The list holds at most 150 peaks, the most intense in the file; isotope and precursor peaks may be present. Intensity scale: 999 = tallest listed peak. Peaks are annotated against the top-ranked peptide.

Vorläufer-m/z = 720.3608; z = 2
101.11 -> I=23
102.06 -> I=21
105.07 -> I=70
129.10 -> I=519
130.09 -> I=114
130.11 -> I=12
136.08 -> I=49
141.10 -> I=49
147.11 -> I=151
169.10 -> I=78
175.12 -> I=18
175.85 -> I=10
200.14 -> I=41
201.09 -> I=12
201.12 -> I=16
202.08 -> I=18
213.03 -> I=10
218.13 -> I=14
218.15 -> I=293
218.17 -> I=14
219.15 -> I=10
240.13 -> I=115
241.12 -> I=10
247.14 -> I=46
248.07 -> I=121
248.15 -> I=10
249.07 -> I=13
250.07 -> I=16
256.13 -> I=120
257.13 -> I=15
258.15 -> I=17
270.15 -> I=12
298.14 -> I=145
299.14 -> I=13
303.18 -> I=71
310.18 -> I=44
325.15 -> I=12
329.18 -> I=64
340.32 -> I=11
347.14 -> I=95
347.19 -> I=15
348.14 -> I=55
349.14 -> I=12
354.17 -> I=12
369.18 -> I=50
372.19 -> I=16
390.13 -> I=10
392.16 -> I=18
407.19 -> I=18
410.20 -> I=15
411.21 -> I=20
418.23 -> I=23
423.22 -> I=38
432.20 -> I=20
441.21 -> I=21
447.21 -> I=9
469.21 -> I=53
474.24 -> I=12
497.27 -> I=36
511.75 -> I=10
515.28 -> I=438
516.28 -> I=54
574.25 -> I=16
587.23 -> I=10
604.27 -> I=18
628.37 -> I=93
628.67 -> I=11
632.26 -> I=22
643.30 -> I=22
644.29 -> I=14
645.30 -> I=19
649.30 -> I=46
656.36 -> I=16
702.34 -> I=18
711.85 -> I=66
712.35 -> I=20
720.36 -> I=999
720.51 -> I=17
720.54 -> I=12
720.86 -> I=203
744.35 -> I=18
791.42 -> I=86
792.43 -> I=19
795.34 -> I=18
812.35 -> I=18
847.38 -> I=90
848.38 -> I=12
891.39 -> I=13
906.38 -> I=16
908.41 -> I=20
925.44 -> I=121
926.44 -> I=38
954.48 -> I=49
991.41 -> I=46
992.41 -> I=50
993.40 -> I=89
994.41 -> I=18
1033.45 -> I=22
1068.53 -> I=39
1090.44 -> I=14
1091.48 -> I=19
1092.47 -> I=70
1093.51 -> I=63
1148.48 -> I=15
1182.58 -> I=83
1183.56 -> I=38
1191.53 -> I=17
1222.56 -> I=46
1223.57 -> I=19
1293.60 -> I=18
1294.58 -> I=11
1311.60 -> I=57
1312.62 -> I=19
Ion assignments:
- y_1 +K, 147.11
- y_2 +A, 218.15
- y_3 +E, 347.19
- y_4 +A, 418.23
- y_5 +P, 515.28
- y_6 +L, 628.37
- y_7 +Y, 791.42
- y_8 +Y, 954.48
- y_9 +N, 1068.53
- y_10 +N, 1182.58
- b_2 +KE, 258.15
- b_3 +N, 372.19
- b_5 +NY, 649.30
- b_6 +Y, 812.35
- b_7 +L, 925.44
- b_8²⁺ +P, 511.75
- b_10 +AE, 1222.56
- b_11 +A, 1293.60
- y_1-H2O, 129.10
- y_1-NH3, 130.09
- y_2-H2O, 200.14
- y_2-NH3, 201.12
- y_3-H2O, 329.18
- y_5-H2O, 497.27
- y_11-NH3, 1294.58
- b_2-H2O, 240.13
- b_2-NH3, 241.12
- b_3-H2O, 354.17
- b_4-NH3, 469.21
- b_5-NH3, 632.26
- b_6-NH3, 795.34
- b_7-NH3, 908.41
- a_1, 101.11
- precursor-NH3²⁺, 711.85
- precursor²⁺, 720.36
- internal PA-CO, 141.10
- internal PA, 169.10
- internal AE, 201.09
- internal PAE, 298.14
- internal PAEA, 369.18
- internal NNY, 392.16
- Imm-E, 102.06
- Imm-Y, 136.08
- y_1-H2O 13C, 130.11
- y_5 13C, 516.28
- precursor-NH3²⁺ 13C, 712.35
- precursor²⁺ 13C, 720.86
- y_7 13C, 792.43
- b_7 13C, 926.44
- b_10 13C, 1223.57
Call: KENNYYLPAEAK, 99%
PTMs: none
Theoretical neutral mass: 1438.7092 Da
Precursor error: -1.5 ppm
Protein: Large ribosomal subunit protein uL30 (TRIADDRAFT_36785, B3SD15)
Neutral mass: 1438.707 Da
Residues the ladder does not order: K1-E2

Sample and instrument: Sample source (organism): Trichoplax sp. H2. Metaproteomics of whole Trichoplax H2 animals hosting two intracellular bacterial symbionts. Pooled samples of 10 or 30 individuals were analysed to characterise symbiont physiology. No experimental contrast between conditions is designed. Experimental condition: material: whole animals. The peptides result from digestion with trypsin. Mass spectrometer Q Exactive, fragmentation HCD.